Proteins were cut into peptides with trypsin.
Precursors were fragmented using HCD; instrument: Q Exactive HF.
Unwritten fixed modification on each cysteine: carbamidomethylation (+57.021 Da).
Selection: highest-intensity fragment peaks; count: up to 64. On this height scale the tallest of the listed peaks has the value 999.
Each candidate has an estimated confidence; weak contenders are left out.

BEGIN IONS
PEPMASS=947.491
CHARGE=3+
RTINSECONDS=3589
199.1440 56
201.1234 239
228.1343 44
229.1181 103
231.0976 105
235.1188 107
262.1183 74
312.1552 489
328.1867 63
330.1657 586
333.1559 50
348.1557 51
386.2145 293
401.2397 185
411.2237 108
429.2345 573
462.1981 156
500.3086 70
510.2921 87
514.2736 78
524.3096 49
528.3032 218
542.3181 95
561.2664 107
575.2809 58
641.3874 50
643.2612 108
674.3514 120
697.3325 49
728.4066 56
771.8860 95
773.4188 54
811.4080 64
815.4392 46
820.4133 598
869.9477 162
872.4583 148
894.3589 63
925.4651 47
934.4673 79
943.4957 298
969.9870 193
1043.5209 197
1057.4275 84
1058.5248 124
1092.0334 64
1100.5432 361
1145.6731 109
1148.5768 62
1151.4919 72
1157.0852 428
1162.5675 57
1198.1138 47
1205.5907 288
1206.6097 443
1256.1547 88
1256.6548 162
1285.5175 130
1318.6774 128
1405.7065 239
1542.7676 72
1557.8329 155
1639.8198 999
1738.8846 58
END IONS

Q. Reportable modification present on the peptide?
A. No.

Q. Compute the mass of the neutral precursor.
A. 2839.451 Da = 3 × (m/z − 1.00728).

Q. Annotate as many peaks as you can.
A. y3 = 386.2145, y4 = 514.2736, y6 = 728.4066, y7 = 815.4392, y8 = 872.4583, y9 = 943.4957, y10 = 1058.5248, y11 = 1205.5907, y12 = 1318.6774, y13 = 1405.7065, y14 = 1542.7676, y14 2+ = 771.8860, y15 = 1639.8198, y15 2+ = 820.4133, y16 = 1738.8846, y16 2+ = 869.9477, y17 2+ = 934.4673, y18 2+ = 969.9870, y19 2+ = 1043.5209, y20 2+ = 1100.5432, y21 2+ = 1157.0852, y22 2+ = 1206.6097, y23 2+ = 1256.1547, b2 = 201.1234, b3 = 330.1657, b4 = 429.2345, b5 = 528.3032, b6 = 641.3874, y15-H2O 2+ = 811.4080, y17-H2O 2+ = 925.4651, y20-NH3 2+ = 1092.0334, y21-NH3 2+ = 1148.5768, y22-NH3 2+ = 1198.1138, b3-H2O = 312.1552, b4-H2O = 411.2237, b5-H2O = 510.2921, a4 = 401.2397, a5 = 500.3086, int(VV) = 199.1440, int(IN) = 228.1343, int(EV) = 229.1181, int(TE) = 231.0976, int(PH) = 235.1188, int(NF) = 262.1183, int(EVV) = 328.1867, int(NFA) = 333.1559, int(FAE) = 348.1557, int(NFAE) = 462.1981, int(PHSIFD) = 697.3325, y23 2+ iso1 = 1256.6548

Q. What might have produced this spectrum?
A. VTEVVINFAEVPHSIFDAGSTLQPNR (99%)

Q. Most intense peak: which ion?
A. m/z 1639.8198 is due to y15, that is, the last 15 residues (PHSIFDAGSTLQPNR), charge 1+.

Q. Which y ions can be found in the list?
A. y3, y4, y6, y7, y8, y9, y10, y11, y12, y13, y14, y15, y16, y17, y18, y19, y20, y21, y22 and y23.

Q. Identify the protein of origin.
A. Glucose-6-phosphate 1-dehydrogenase (zwf1, Q0KEV4), residues 353 to 378.